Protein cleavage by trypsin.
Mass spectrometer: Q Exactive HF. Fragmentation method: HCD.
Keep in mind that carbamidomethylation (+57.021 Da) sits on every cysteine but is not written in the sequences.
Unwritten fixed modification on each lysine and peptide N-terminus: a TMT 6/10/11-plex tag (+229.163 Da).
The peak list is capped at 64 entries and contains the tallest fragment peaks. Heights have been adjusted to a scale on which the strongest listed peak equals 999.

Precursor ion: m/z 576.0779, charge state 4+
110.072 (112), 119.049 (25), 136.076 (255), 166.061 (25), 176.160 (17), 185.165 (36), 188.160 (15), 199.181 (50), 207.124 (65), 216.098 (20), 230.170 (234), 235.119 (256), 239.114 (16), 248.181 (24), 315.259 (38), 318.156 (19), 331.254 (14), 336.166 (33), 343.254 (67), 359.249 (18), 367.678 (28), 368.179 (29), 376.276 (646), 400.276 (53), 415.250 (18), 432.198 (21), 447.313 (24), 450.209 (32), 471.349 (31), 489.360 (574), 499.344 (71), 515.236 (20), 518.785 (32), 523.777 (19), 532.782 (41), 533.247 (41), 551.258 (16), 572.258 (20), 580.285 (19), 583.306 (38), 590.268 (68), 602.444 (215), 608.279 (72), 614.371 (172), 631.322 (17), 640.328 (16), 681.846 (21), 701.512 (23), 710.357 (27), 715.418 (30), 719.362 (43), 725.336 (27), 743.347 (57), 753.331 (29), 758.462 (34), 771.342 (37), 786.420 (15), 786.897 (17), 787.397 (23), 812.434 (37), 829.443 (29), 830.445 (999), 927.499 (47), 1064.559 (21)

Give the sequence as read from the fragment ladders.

Since the precursor at m/z 576.0779 has charge 4+, its neutral mass is 2300.282 Da.

y series, read from the C-terminus, starting from water plus a proton (19.018):
y1 376.276: +357.258 = K(+229.16)
y2 489.360: +113.084 = L/I
y3 602.444: +113.084 = L/I
y4 701.512: +99.068 = V
Step from the final y ion to the whole peptide (MH+): 1599.78 = residues not identified by this step

b series (read from the N-terminus; start 1.007, a proton):
b1 343.254: +342.247 = L/I with the terminal +229.16
b2 400.276: +57.022 = G
b3 499.344: +99.068 = V
b4 614.371: +115.027 = D
b5 715.418: +101.047 = T
b6 830.445: +115.027 = D
b7 927.499: +97.054 = P
b8 1064.559: +137.060 = H

Joining the ladders at b 1064.559 and y 701.512: 536.23 = residues not identified by this step

Result: LGVDTDPH<536.23>VLLK, incomplete where a mass is shown. Any L could be I.

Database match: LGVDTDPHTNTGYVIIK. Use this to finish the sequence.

TNTGY accounts for the 536.23 gap (calc. 536.223).
The whole peptide comes to 2300.278 Da, against 2300.282 measured.

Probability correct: 99%
Fragment assignments:
376.276,y1 +K
489.360,y2 +I
602.444,y3 +I
701.512,y4 +V
343.254,b1 +L
400.276,b2 +G
499.344,b3 +V
614.371,b4 +D
715.418,b5 +T
830.445,b6 +D
927.499,b7 +P
1064.559,b8 +H
532.782,b8^2+
583.306,b9^2+ +T
640.328,b10^2+ +N
719.362,b12^2+ +TG
359.249,y1-NH3
812.434,b6-H2O
523.777,b8-H2O^2+
631.322,b10-H2O^2+
681.846,b11-H2O^2+
710.357,b12-H2O^2+
315.259,a1
471.349,a3
207.124,internal PH-CO
216.098,internal TN
235.119,internal PH
239.114,internal HT
318.156,internal PHT-H2O
336.166,internal PHT
450.209,internal PHTN
551.258,internal PHTNT
608.279,internal PHTNTG
110.072,H immonium
136.076,Y immonium
230.170,whole tag